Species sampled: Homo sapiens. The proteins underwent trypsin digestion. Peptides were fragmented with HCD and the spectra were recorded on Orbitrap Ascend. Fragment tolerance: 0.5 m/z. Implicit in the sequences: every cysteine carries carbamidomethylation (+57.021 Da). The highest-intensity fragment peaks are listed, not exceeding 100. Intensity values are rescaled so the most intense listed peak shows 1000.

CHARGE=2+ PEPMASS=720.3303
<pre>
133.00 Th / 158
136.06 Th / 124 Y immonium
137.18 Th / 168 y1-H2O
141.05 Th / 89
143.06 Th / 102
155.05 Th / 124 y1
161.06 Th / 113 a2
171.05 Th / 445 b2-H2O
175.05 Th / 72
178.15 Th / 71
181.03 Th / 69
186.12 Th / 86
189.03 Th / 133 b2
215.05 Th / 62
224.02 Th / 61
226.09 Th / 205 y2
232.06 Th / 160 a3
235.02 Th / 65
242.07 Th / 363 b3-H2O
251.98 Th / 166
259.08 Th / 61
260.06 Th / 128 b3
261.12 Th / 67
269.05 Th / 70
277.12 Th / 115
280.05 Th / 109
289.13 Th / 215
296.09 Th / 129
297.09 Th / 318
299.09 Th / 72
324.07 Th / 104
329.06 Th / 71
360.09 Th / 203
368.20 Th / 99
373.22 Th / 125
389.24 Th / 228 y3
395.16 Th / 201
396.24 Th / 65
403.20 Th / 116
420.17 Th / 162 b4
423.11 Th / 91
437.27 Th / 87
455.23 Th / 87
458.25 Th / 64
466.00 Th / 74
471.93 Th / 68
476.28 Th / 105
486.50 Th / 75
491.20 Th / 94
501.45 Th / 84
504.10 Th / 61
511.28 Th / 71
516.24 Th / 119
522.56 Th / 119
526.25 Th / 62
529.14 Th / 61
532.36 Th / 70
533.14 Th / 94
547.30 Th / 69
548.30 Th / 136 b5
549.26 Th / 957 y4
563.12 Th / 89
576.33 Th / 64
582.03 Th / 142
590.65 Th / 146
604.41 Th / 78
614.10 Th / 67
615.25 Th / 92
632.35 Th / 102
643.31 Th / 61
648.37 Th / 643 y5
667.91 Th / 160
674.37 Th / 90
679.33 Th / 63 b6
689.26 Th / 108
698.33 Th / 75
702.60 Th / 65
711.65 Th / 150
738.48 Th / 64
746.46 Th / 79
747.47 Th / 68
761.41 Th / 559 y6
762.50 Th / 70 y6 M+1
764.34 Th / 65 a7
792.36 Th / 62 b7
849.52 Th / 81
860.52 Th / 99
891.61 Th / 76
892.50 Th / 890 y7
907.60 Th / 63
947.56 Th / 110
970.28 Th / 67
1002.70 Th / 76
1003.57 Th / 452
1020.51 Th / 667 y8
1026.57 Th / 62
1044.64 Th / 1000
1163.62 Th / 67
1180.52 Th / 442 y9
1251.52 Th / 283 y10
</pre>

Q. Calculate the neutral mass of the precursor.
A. Computed: 1438.646 Da. Method: (m/z − 1.00728) × 2.

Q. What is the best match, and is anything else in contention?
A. STACQMLVCYAK[+8.0142], 99%

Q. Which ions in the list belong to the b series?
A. b2, b3, b4, b5, b6 and b7.

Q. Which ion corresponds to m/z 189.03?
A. m/z 189.03 = b2; the first 2 residues (ST), charge 1+.

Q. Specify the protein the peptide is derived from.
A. Importin-5 (IPO5, O00410), residues 679 to 690.

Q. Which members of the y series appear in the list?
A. y1, y2, y3, y4, y5, y6, y7, y8, y9 and y10.